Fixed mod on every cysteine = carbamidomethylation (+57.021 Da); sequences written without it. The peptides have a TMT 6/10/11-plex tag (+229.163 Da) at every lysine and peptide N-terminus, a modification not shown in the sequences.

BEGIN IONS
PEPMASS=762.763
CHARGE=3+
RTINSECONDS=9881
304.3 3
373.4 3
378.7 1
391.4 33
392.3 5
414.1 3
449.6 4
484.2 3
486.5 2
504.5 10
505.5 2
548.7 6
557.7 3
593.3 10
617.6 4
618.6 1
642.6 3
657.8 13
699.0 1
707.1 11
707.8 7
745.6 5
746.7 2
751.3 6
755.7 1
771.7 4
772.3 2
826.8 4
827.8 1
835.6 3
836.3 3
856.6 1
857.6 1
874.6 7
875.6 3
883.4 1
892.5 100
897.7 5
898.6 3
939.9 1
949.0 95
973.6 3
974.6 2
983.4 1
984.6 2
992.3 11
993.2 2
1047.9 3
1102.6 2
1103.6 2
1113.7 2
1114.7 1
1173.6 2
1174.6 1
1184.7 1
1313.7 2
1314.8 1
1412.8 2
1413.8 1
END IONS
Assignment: IVSLLAASEAEVEQLLSER
Reliability: almost certain, 99%
Alternatives: none in contention
Intensity explained: 86%
From protein: Legumain (LGMN, Q99538)
Residues: 352-370
Precursor neutral mass: 2285.267 Da
Order not fixed by the main ion series: I1-L4, S8-E9, E18-R19
Annotated peaks:
- 304.3: y2+
- 391.4: y3+
- 392.3: y3+ isotope
- 504.5: y4+
- 505.5: y4+ isotope
- 548.7: b9-H2O++
- 557.7: b9++
- 593.3: b10++
- 617.6: y5+
- 618.6: y5+ isotope
- 642.6: b4+
- 657.8: b11++
- 707.1: b12++
- 745.6: y6+
- 746.7: y6+ isotope
- 755.7: b5+
- 771.7: b13++
- 826.8: b6+
- 827.8: b6+ isotope
- 835.6: b14++
- 874.6: y7+
- 875.6: y7+ isotope
- 892.5: b15++
- 897.7: b7+
- 898.6: b7+ isotope
- 949.0: b16++
- 973.6: y8+
- 974.6: y8+ isotope
- 992.3: b17++
- 1047.9: b18-H2O++
- 1102.6: y9+
- 1103.6: y9+ isotope

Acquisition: This one is from Homo sapiens. Proteins were proteolysed with trypsin. These are CID spectra acquired on Orbitrap Fusion Lumos. Fragment masses are of low resolution, good to about 0.5 m/z.